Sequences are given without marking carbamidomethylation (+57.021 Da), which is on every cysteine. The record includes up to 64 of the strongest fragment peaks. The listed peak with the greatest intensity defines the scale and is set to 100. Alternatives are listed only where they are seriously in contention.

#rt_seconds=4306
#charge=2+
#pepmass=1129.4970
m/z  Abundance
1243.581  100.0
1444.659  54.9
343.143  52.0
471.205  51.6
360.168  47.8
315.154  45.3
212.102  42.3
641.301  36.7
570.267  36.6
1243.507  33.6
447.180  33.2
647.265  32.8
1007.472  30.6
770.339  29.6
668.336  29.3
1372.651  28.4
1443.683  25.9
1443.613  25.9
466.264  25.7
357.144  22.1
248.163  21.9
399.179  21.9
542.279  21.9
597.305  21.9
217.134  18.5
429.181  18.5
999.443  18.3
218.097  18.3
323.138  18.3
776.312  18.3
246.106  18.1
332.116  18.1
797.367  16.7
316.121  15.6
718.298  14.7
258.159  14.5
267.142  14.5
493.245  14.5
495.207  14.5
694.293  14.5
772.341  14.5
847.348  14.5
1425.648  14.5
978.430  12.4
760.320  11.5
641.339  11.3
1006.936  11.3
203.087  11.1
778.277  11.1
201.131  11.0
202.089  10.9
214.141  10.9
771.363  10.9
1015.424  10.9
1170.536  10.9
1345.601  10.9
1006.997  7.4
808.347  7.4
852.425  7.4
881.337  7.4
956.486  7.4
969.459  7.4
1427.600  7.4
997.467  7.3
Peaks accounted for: 212.102 (PGG internal), 218.097 (a2), 248.163 (y2), 315.154 (a3), 343.143 (b3), 466.264 (y4), 471.205 (PGGMQ internal), 570.267 (PGGMQV internal), 597.305 (y5), 647.265 (PFSDEA internal), 668.336 (y6), 999.443 (y9), 1015.424 (b10), 1243.581 (y11), 1425.648 (y13-H2O), 1443.613 (b14-H2O)
Best match: NMPGGMQVAEPFSDEAMAFTK
Probability correct: 85%
Elemental formula: C97H148N24O32S3
Calculated monoisotopic mass: 2256.9854 Da
Error: -2.6 ppm
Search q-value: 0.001
Observed mass: 2256.979 Da
Order taken from the database: N1-P3, G4-E10, P11-F12, S13-E15, A18-F19, T20-K21

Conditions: The biological material was derived from Oncorhynchus mykiss. Experimental condition: material: posterior intestinal mucosa; treatment: Yersinia ruckeri biotype 2 (A7959-11) bath exposure; time: 3 days post exposure; extract: FASP tryptic digest. Protease used: trypsin. The instrument used was TripleTOF 5600.